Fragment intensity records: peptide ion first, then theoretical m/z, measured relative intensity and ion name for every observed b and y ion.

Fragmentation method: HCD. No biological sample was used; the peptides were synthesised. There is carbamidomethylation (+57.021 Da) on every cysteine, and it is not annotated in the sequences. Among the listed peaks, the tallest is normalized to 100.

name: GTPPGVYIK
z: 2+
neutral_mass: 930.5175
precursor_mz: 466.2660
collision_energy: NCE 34
productMz: [676.403, 387.231, 338.705, 773.456, 147.113, 579.350, 159.076, 423.260, 260.197, 522.329]
rel_int: [100, 98, 53, 51, 25, 17, 17, 11, 8, 4]
ion: ["y6", "y7²⁺", "y6²⁺", "y7", "y1", "y5", "b2", "y3", "y2", "y4"]

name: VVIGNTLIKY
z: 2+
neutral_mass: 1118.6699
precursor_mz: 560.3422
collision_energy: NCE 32
productMz: [199.144, 921.540, 310.176, 808.456, 423.260, 182.081, 1020.609, 751.435, 461.274, 536.344, 637.392, 312.228, 697.424, 369.250, 510.808, 376.221]
rel_int: [100, 81, 54, 50, 18, 12, 9, 7, 6, 6, 6, 3, 2, 1, 1, 1]
ion: ["b2", "y8", "y2", "y7", "y3", "y1", "y9", "y6", "y8²⁺", "y4", "y5", "b3", "b7", "b4", "y9²⁺", "y6²⁺"]

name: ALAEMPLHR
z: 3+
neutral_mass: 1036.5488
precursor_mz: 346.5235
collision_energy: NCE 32
productMz: [175.119, 522.315, 653.355, 425.262, 312.178, 261.661, 185.128, 782.398]
rel_int: [100, 60, 20, 15, 14, 13, 13, 7]
ion: ["y1", "y4", "y5", "y3", "y2", "y4²⁺", "b2", "y6"]

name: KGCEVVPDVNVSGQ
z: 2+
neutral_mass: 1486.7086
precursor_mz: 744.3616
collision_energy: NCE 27
productMz: [673.334, 815.389, 147.076, 291.130, 204.098, 1197.593, 1098.525, 984.482, 574.265, 599.300, 549.766, 1284.625, 885.413, 390.198, 504.241, 642.816, 1341.647, 914.458, 492.745, 671.327, 475.197, 603.310, 770.387, 346.154, 718.337]
rel_int: [100, 49, 46, 43, 34, 28, 26, 18, 18, 15, 12, 11, 10, 8, 8, 6, 6, 6, 4, 3, 2, 2, 2, 1, 1]
ion: ["b6", "y8", "y1", "y3", "y2", "b11", "b10", "b9", "b5", "b11²⁺", "b10²⁺", "b12", "b8", "y4", "y5", "b12²⁺", "b13", "y9", "b9²⁺", "b13²⁺", "b4", "y6", "b7", "b3", "y7"]

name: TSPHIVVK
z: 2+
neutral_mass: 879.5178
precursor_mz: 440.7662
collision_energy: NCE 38
productMz: [147.113, 346.726, 298.200, 189.087, 595.393, 692.445, 458.334, 246.181, 345.250, 423.199, 536.283, 390.242]
rel_int: [100, 57, 55, 43, 41, 38, 33, 27, 26, 19, 15, 9]
ion: ["y1", "y6²⁺", "y5²⁺", "b2", "y5", "y6", "y4", "y2", "y3", "b4", "b5", "y7²⁺"]

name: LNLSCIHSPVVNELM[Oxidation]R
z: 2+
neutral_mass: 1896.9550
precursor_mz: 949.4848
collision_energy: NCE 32
productMz: [228.134, 973.514, 1060.546, 1197.604, 925.456, 838.424, 341.218, 588.281, 175.119, 701.365, 777.392, 779.379, 599.306, 428.250, 1220.646, 678.324, 892.943, 835.921, 735.863, 1121.577, 1310.688, 435.238, 1470.719, 876.461, 322.154, 1557.751, 1463.731]
rel_int: [100, 97, 84, 80, 62, 61, 37, 29, 19, 19, 17, 17, 17, 16, 15, 14, 14, 13, 12, 12, 11, 11, 9, 9, 9, 7, 7]
ion: ["b2", "y8", "y9", "y10", "b8", "b7", "b3", "b5", "y1", "b6", "y6", "y13²⁺", "y10²⁺", "b4", "b11", "y5", "y15²⁺", "y14²⁺", "y12²⁺", "b10", "y11", "y3", "y12", "y7", "y2", "y13", "b13"]

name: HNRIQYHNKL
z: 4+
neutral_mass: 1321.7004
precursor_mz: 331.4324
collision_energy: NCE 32
productMz: [325.180, 812.416, 649.353, 252.109, 204.609, 406.712, 475.241, 408.210, 260.197, 374.240, 521.294, 261.151, 132.102]
rel_int: [100, 70, 49, 41, 40, 27, 21, 20, 17, 16, 16, 13, 12]
ion: ["b5²⁺", "b6", "b5", "b2", "b3²⁺", "b6²⁺", "b7²⁺", "b3", "y2", "y3", "b4", "b4²⁺", "y1"]

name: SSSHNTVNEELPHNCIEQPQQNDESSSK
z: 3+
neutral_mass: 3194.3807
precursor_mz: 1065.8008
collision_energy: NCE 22
productMz: [1038.956, 999.435, 1119.491, 974.926, 1198.533, 1120.498, 1055.977, 513.205, 910.405, 713.321, 1242.041, 399.162, 1085.449, 537.251, 853.863, 1247.550, 1399.120, 773.848, 614.253, 1342.099, 766.321, 716.826, 408.209, 1376.592, 1291.575, 894.380, 1151.511, 956.407, 882.379, 1215.541, 1330.076, 827.364, 950.908, 321.177, 560.249, 234.145, 1394.597, 652.278, 1185.019, 147.113, 1087.482, 1022.439, 1649.707, 1489.677, 1763.750, 1272.562, 543.228, 624.279]
rel_int: [100, 97, 66, 44, 40, 35, 25, 24, 23, 22, 20, 19, 18, 17, 15, 15, 15, 15, 14, 14, 11, 11, 10, 10, 9, 9, 8, 8, 7, 7, 7, 6, 6, 6, 6, 6, 5, 5, 4, 4, 3, 3, 3, 3, 3, 3, 2, 2]
ion: ["b18²⁺", "y17²⁺", "y10", "b17²⁺", "b11", "y19²⁺", "y18²⁺", "b5", "b16²⁺", "b7", "y21²⁺", "b4", "b10", "y5", "b15²⁺", "y11", "y24²⁺", "b14²⁺", "b6", "y23²⁺", "y7", "b13²⁺", "y4", "y12", "y22²⁺", "y8", "b20²⁺", "b9", "y15²⁺", "b21²⁺", "b23²⁺", "b8", "y16²⁺", "y3", "y10²⁺", "y2", "b24²⁺", "y6", "y20²⁺", "y1", "b19²⁺", "y9", "y14", "y13", "y15", "b22²⁺", "b10²⁺", "y11²⁺"]

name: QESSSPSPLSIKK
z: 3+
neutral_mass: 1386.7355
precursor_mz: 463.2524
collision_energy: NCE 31
productMz: [685.461, 343.234, 435.276, 475.324, 519.205, 478.792, 772.493, 588.408, 147.113, 275.208, 869.545, 565.824, 258.108, 388.292, 522.308, 703.289, 386.750, 345.140, 621.322, 630.346, 432.173, 956.578]
rel_int: [100, 59, 44, 41, 31, 22, 21, 20, 19, 18, 17, 11, 8, 6, 6, 5, 4, 4, 3, 2, 2, 2]
ion: ["y6", "y6²⁺", "y8²⁺", "y4", "b5", "y9²⁺", "y7", "y5", "y1", "y2", "y8", "y11²⁺", "b2", "y3", "y10²⁺", "b7", "y7²⁺", "b3", "b12²⁺", "y12²⁺", "b4", "y9"]